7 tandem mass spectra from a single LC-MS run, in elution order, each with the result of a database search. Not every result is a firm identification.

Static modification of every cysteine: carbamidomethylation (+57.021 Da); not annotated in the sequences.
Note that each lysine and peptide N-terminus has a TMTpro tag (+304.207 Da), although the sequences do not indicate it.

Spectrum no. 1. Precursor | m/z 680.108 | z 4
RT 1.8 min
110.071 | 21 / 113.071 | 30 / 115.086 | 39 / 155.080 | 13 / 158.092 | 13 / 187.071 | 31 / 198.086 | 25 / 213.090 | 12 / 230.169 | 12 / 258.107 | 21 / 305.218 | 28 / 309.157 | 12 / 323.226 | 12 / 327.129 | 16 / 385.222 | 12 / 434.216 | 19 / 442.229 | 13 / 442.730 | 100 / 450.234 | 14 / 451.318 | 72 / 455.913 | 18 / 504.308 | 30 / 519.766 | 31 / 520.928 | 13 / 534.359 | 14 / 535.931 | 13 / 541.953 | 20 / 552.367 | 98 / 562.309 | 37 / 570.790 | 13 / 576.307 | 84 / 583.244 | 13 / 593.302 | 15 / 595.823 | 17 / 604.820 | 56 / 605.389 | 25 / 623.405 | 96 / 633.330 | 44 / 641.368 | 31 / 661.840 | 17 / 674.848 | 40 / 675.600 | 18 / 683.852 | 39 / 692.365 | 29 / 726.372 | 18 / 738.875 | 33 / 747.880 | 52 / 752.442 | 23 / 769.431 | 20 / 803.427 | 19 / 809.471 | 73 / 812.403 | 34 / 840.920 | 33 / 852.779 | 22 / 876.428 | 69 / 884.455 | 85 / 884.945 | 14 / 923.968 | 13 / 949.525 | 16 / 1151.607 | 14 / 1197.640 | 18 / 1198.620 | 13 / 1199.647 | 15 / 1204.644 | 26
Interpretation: AQHQDPGLGGTQEGARGEATK at M+1
Conf.: 0.80
Runners-up: AQHQDPGLGGTQ[+0.9840]EGARGEATK (confidence 0.10)
The 1 Da shift has two readings: isotope or deamidation.
Peak identities (first sequence):
110.071 | 21 "imm(H)" / 113.071 | 30 "n/a" / 115.086 | 39 "n/a" / 155.080 | 13 "PG internal" / 158.092 | 13 "n/a" / 187.071 | 31 "EG internal" / 198.086 | 25 "n/a" / 213.090 | 12 "n/a" / 230.169 | 12 "n/a" / 258.107 | 21 "QE internal" / 305.218 | 28 "n/a" / 309.157 | 12 "n/a" / 323.226 | 12 "n/a" / 327.129 | 16 "n/a" / 385.222 | 12 "b4++" / 434.216 | 19 "b5-NH3++" / 442.229 | 13 "n/a" / 442.730 | 100 "b5++" / 450.234 | 14 "n/a" / 451.318 | 72 "y1" / 455.913 | 18 "n/a" / 504.308 | 30 "b2" / 519.766 | 31 "b7++" / 520.928 | 13 "n/a" / 534.359 | 14 "y2-H2O" / 535.931 | 13 "n/a" / 541.953 | 20 "n/a" / 552.367 | 98 "y2" / 562.309 | 37 "n/a" / 570.790 | 13 "n/a" / 576.307 | 84 "b8++" / 583.244 | 13 "n/a" / 593.302 | 15 "n/a" / 595.823 | 17 "b9-H2O++" / 604.820 | 56 "b9++" / 605.389 | 25 "y3-H2O" / 623.405 | 96 "y3" / 633.330 | 44 "b10++" / 641.368 | 31 "b3" / 661.840 | 17 "n/a" / 674.848 | 40 "b11-H2O++" / 675.600 | 18 "parent-NH3++++" / 683.852 | 39 "b11++" / 692.365 | 29 "n/a" / 726.372 | 18 "n/a" / 738.875 | 33 "b12-H2O++" / 747.880 | 52 "b12++" / 752.442 | 23 "y4" / 769.431 | 20 "b4" / 803.427 | 19 "n/a" / 809.471 | 73 "y5" / 812.403 | 34 "b13++" / 840.920 | 33 "b14++" / 852.779 | 22 "n/a" / 876.428 | 69 "b15++" / 884.455 | 85 "b5" / 884.945 | 14 "n/a" / 923.968 | 13 "n/a" / 949.525 | 16 "n/a" / 1151.607 | 14 "b8" / 1197.640 | 18 "n/a" / 1198.620 | 13 "n/a" / 1199.647 | 15 "n/a" / 1204.644 | 26 "y9-H2O"

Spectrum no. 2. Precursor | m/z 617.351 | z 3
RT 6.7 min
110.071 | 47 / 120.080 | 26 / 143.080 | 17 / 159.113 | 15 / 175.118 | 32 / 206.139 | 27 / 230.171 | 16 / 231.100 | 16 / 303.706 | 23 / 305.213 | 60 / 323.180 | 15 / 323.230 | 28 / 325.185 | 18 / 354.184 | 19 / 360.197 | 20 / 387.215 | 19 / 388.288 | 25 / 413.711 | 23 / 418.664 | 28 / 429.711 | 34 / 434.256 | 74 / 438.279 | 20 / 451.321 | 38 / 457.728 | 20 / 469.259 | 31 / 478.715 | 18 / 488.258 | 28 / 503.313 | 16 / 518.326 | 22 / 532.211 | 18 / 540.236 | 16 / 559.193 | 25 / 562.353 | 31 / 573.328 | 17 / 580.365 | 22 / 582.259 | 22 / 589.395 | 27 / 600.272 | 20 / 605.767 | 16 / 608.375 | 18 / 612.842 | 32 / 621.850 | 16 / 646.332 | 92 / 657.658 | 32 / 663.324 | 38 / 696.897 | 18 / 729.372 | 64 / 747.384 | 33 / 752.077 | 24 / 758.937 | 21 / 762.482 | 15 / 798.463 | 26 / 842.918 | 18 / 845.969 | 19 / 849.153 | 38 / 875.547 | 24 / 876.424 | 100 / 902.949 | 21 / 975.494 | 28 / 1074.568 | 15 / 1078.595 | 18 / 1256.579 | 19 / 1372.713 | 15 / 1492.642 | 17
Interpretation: EPDTEVIT[-18.0106]VEK
Conf.: 0.85
Runners-up: another sequence or form (confidence 0.15)
Backbone bonds with an ion: 7 of 10
Peak identities:
110.071 | 47 "n/a" / 120.080 | 26 "n/a" / 143.080 | 17 "n/a" / 159.113 | 15 "n/a" / 175.118 | 32 "n/a" / 206.139 | 27 "n/a" / 230.171 | 16 "n/a" / 231.100 | 16 "n/a" / 303.706 | 23 "n/a" / 305.213 | 60 "whole tag" / 323.180 | 15 "n/a" / 323.230 | 28 "n/a" / 325.185 | 18 "n/a" / 354.184 | 19 "n/a" / 360.197 | 20 "n/a" / 387.215 | 19 "n/a" / 388.288 | 25 "n/a" / 413.711 | 23 "n/a" / 418.664 | 28 "n/a" / 429.711 | 34 "n/a" / 434.256 | 74 "b1" / 438.279 | 20 "y5++" / 451.321 | 38 "y1" / 457.728 | 20 "n/a" / 469.259 | 31 "n/a" / 478.715 | 18 "n/a" / 488.258 | 28 "n/a" / 503.313 | 16 "a2" / 518.326 | 22 "n/a" / 532.211 | 18 "n/a" / 540.236 | 16 "n/a" / 559.193 | 25 "n/a" / 562.353 | 31 "y2-H2O" / 573.328 | 17 "n/a" / 580.365 | 22 "y2" / 582.259 | 22 "n/a" / 589.395 | 27 "n/a" / 600.272 | 20 "n/a" / 605.767 | 16 "n/a" / 608.375 | 18 "n/a" / 612.842 | 32 "n/a" / 621.850 | 16 "n/a" / 646.332 | 92 "b3" / 657.658 | 32 "n/a" / 663.324 | 38 "n/a" / 696.897 | 18 "n/a" / 729.372 | 64 "b4-H2O" / 747.384 | 33 "b4" / 752.077 | 24 "n/a" / 758.937 | 21 "n/a" / 762.482 | 15 "n/a" / 798.463 | 26 "n/a" / 842.918 | 18 "n/a" / 845.969 | 19 "n/a" / 849.153 | 38 "n/a" / 875.547 | 24 "y5" / 876.424 | 100 "b5" / 902.949 | 21 "n/a" / 975.494 | 28 "b6" / 1074.568 | 15 "n/a" / 1078.595 | 18 "n/a" / 1256.579 | 19 "n/a" / 1372.713 | 15 "n/a" / 1492.642 | 17 "n/a"

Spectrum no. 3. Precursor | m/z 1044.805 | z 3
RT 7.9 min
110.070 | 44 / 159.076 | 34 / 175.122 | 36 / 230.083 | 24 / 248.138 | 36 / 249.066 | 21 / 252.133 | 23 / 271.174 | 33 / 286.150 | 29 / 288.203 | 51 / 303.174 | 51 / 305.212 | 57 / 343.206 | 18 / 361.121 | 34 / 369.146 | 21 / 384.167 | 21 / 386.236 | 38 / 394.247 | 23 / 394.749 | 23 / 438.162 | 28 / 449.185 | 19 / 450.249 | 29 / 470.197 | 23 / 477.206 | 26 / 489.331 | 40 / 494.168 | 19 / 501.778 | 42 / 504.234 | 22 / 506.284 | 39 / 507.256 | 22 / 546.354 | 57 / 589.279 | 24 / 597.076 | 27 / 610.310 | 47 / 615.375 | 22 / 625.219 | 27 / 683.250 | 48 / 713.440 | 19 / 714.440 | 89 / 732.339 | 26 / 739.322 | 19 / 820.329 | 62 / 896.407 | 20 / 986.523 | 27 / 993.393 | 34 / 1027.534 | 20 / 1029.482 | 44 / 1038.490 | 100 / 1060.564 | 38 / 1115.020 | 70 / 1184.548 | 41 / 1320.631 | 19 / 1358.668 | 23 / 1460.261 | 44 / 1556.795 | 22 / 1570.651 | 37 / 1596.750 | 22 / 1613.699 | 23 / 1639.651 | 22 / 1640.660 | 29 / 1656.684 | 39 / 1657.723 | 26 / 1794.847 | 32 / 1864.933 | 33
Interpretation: ALGPAGCEADASAPATCAEMRCEFGAR at M+2
Conf.: 0.85
Runners-up: another sequence or form (confidence 0.15)
Backbone bonds with an ion: 7 of 26
Peak identities:
110.070 | 44 "n/a" / 159.076 | 34 "n/a" / 175.122 | 36 "y1" / 230.083 | 24 "n/a" / 248.138 | 36 "n/a" / 249.066 | 21 "n/a" / 252.133 | 23 "n/a" / 271.174 | 33 "n/a" / 286.150 | 29 "y3-NH3" / 288.203 | 51 "n/a" / 303.174 | 51 "y3" / 305.212 | 57 "whole tag" / 343.206 | 18 "n/a" / 361.121 | 34 "n/a" / 369.146 | 21 "n/a" / 384.167 | 21 "n/a" / 386.236 | 38 "n/a" / 394.247 | 23 "n/a" / 394.749 | 23 "n/a" / 438.162 | 28 "n/a" / 449.185 | 19 "n/a" / 450.249 | 29 "y4" / 470.197 | 23 "n/a" / 477.206 | 26 "n/a" / 489.331 | 40 "b2" / 494.168 | 19 "n/a" / 501.778 | 42 "n/a" / 504.234 | 22 "n/a" / 506.284 | 39 "n/a" / 507.256 | 22 "n/a" / 546.354 | 57 "b3" / 589.279 | 24 "n/a" / 597.076 | 27 "n/a" / 610.310 | 47 "n/a" / 615.375 | 22 "n/a" / 625.219 | 27 "n/a" / 683.250 | 48 "n/a" / 713.440 | 19 "n/a" / 714.440 | 89 "b5" / 732.339 | 26 "n/a" / 739.322 | 19 "y6" / 820.329 | 62 "n/a" / 896.407 | 20 "n/a" / 986.523 | 27 "n/a" / 993.393 | 34 "n/a" / 1027.534 | 20 "n/a" / 1029.482 | 44 "n/a" / 1038.490 | 100 "n/a" / 1060.564 | 38 "n/a" / 1115.020 | 70 "n/a" / 1184.548 | 41 "n/a" / 1320.631 | 19 "n/a" / 1358.668 | 23 "n/a" / 1460.261 | 44 "n/a" / 1556.795 | 22 "n/a" / 1570.651 | 37 "n/a" / 1596.750 | 22 "n/a" / 1613.699 | 23 "n/a" / 1639.651 | 22 "n/a" / 1640.660 | 29 "n/a" / 1656.684 | 39 "n/a" / 1657.723 | 26 "n/a" / 1794.847 | 32 "n/a" / 1864.933 | 33 "n/a"

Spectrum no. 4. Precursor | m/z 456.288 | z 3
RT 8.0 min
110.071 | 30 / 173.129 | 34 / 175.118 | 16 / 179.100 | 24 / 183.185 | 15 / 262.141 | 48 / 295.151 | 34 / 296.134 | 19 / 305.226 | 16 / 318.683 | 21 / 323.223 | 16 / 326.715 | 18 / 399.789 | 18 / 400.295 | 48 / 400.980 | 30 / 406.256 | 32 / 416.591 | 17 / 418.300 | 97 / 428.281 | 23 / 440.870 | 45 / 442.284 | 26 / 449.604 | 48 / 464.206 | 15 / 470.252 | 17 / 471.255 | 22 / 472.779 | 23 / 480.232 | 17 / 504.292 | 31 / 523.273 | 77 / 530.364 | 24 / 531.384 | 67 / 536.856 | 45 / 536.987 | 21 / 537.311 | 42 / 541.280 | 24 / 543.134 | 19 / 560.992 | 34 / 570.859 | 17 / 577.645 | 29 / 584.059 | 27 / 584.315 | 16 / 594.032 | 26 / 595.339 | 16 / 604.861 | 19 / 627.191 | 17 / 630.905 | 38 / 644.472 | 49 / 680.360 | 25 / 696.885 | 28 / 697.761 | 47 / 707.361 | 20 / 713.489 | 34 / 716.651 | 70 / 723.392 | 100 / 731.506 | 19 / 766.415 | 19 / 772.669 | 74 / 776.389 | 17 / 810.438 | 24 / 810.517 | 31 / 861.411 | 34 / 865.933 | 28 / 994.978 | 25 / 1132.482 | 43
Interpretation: unknown

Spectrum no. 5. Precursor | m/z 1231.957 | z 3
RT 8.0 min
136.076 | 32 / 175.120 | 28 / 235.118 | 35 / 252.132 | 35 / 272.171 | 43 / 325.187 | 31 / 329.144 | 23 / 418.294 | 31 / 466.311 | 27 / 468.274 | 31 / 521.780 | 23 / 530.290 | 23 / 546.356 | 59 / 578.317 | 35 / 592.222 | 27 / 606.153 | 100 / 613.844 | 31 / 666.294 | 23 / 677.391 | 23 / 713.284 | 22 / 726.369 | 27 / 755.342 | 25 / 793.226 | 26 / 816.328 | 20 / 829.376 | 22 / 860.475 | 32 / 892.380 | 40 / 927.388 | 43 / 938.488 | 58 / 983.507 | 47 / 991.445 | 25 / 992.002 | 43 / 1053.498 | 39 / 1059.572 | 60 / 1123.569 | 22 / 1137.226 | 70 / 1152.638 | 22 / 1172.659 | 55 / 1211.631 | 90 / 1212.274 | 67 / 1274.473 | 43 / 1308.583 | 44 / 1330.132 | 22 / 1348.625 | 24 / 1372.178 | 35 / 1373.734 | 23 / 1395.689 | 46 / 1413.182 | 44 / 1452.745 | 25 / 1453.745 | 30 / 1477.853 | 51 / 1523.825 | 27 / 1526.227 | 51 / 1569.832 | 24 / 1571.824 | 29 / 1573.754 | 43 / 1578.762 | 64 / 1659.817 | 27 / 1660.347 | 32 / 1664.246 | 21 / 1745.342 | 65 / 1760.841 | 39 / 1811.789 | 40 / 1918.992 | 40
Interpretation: LQEANAQLAEQACPHDVEMTPVQ[+0.9840]RRIEPR at M+2
Conf.: 0.60
Runners-up: LQEANAQLAEQ[+0.9840]ACPHDVEMTPVQRRIEPR at M+2 (confidence 0.15); LQEANAQLAEQACPHDVEMTPVQRRIEPR at M+3 (confidence 0.10)
The 1 Da shift has two readings: isotope or deamidation.
Peak identities (first sequence):
136.076 | 32 "n/a" / 175.120 | 28 "y1" / 235.118 | 35 "n/a" / 252.132 | 35 "n/a" / 272.171 | 43 "y2" / 325.187 | 31 "n/a" / 329.144 | 23 "n/a" / 418.294 | 31 "b1" / 466.311 | 27 "n/a" / 468.274 | 31 "n/a" / 521.780 | 23 "n/a" / 530.290 | 23 "n/a" / 546.356 | 59 "b2" / 578.317 | 35 "n/a" / 592.222 | 27 "n/a" / 606.153 | 100 "n/a" / 613.844 | 31 "n/a" / 666.294 | 23 "n/a" / 677.391 | 23 "n/a" / 713.284 | 22 "n/a" / 726.369 | 27 "n/a" / 755.342 | 25 "n/a" / 793.226 | 26 "n/a" / 816.328 | 20 "n/a" / 829.376 | 22 "n/a" / 860.475 | 32 "b5" / 892.380 | 40 "n/a" / 927.388 | 43 "n/a" / 938.488 | 58 "n/a" / 983.507 | 47 "b15++" / 991.445 | 25 "n/a" / 992.002 | 43 "n/a" / 1053.498 | 39 "n/a" / 1059.572 | 60 "b7" / 1123.569 | 22 "n/a" / 1137.226 | 70 "n/a" / 1152.638 | 22 "n/a" / 1172.659 | 55 "b8" / 1211.631 | 90 "n/a" / 1212.274 | 67 "n/a" / 1274.473 | 43 "n/a" / 1308.583 | 44 "n/a" / 1330.132 | 22 "n/a" / 1348.625 | 24 "n/a" / 1372.178 | 35 "y23-H2O++" / 1373.734 | 23 "n/a" / 1395.689 | 46 "n/a" / 1413.182 | 44 "n/a" / 1452.745 | 25 "n/a" / 1453.745 | 30 "n/a" / 1477.853 | 51 "n/a" / 1523.825 | 27 "n/a" / 1526.227 | 51 "n/a" / 1569.832 | 24 "n/a" / 1571.824 | 29 "b12" / 1573.754 | 43 "y27++" / 1578.762 | 64 "n/a" / 1659.817 | 27 "n/a" / 1660.347 | 32 "n/a" / 1664.246 | 21 "n/a" / 1745.342 | 65 "n/a" / 1760.841 | 39 "n/a" / 1811.789 | 40 "n/a" / 1918.992 | 40 "n/a"

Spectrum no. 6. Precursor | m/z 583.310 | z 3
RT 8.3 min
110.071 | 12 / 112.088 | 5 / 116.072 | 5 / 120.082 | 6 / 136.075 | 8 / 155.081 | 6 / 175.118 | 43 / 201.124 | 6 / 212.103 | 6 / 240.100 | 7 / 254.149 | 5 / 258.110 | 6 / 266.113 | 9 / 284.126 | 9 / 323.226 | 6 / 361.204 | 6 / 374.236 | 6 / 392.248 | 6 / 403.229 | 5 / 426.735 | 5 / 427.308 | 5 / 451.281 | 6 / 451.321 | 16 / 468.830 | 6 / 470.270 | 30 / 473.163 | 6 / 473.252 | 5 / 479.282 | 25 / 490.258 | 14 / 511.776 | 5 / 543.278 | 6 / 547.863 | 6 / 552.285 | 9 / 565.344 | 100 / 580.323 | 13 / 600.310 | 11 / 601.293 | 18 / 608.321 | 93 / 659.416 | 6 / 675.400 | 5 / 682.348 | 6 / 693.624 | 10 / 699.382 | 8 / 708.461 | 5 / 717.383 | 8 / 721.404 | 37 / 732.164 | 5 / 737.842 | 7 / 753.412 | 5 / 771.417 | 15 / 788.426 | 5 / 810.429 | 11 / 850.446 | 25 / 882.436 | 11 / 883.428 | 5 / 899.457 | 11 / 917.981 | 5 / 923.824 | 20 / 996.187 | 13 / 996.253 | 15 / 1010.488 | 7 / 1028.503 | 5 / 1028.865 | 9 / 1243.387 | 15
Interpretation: none found

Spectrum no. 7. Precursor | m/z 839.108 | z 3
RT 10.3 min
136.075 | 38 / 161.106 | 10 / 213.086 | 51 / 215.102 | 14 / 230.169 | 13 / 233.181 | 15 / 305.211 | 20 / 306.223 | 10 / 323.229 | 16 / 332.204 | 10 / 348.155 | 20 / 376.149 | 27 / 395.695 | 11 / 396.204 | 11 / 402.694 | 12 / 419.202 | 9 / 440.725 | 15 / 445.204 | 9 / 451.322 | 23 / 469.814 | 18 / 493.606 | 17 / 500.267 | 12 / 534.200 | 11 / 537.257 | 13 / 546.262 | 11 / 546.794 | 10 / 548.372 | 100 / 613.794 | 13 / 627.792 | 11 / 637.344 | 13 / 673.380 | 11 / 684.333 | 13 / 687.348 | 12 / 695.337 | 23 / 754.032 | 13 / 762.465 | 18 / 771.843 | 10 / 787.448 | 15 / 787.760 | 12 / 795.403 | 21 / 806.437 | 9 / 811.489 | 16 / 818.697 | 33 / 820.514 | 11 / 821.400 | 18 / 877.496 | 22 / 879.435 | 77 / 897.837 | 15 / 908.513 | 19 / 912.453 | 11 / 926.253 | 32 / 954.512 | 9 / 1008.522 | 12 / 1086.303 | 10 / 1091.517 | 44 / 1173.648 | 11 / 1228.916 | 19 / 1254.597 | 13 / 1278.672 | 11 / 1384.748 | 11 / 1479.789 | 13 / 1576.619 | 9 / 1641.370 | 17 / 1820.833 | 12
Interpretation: N[+0.9840]TGTEAPDYLATVDVDPK
Conf.: 0.85
Runners-up: another sequence or form (confidence 0.15)
Backbone bonds with an ion: 8 of 17
Peak identities:
136.075 | 38 "imm(Y)" / 161.106 | 10 "n/a" / 213.086 | 51 "n/a" / 215.102 | 14 "n/a" / 230.169 | 13 "n/a" / 233.181 | 15 "n/a" / 305.211 | 20 "n/a" / 306.223 | 10 "n/a" / 323.229 | 16 "n/a" / 332.204 | 10 "y3++" / 348.155 | 20 "n/a" / 376.149 | 27 "PDY internal" / 395.695 | 11 "n/a" / 396.204 | 11 "n/a" / 402.694 | 12 "n/a" / 419.202 | 9 "n/a" / 440.725 | 15 "n/a" / 445.204 | 9 "n/a" / 451.322 | 23 "y1" / 469.814 | 18 "n/a" / 493.606 | 17 "n/a" / 500.267 | 12 "n/a" / 534.200 | 11 "n/a" / 537.257 | 13 "n/a" / 546.262 | 11 "n/a" / 546.794 | 10 "n/a" / 548.372 | 100 "y2" / 613.794 | 13 "n/a" / 627.792 | 11 "n/a" / 637.344 | 13 "n/a" / 673.380 | 11 "n/a" / 684.333 | 13 "n/a" / 687.348 | 12 "n/a" / 695.337 | 23 "n/a" / 754.032 | 13 "n/a" / 762.465 | 18 "y4" / 771.843 | 10 "n/a" / 787.448 | 15 "n/a" / 787.760 | 12 "n/a" / 795.403 | 21 "n/a" / 806.437 | 9 "n/a" / 811.489 | 16 "n/a" / 818.697 | 33 "n/a" / 820.514 | 11 "n/a" / 821.400 | 18 "n/a" / 877.496 | 22 "y5" / 879.435 | 77 "b6" / 897.837 | 15 "n/a" / 908.513 | 19 "n/a" / 912.453 | 11 "n/a" / 926.253 | 32 "n/a" / 954.512 | 9 "n/a" / 1008.522 | 12 "n/a" / 1086.303 | 10 "n/a" / 1091.517 | 44 "b8" / 1173.648 | 11 "n/a" / 1228.916 | 19 "n/a" / 1254.597 | 13 "b9" / 1278.672 | 11 "n/a" / 1384.748 | 11 "n/a" / 1479.789 | 13 "n/a" / 1576.619 | 9 "n/a" / 1641.370 | 17 "n/a" / 1820.833 | 12 "n/a"

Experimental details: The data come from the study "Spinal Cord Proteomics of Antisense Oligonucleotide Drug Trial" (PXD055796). Species of origin: Homo sapiens. For digestion, trypsin was used. MS2 spectra: HCD, acquired on Orbitrap Astral.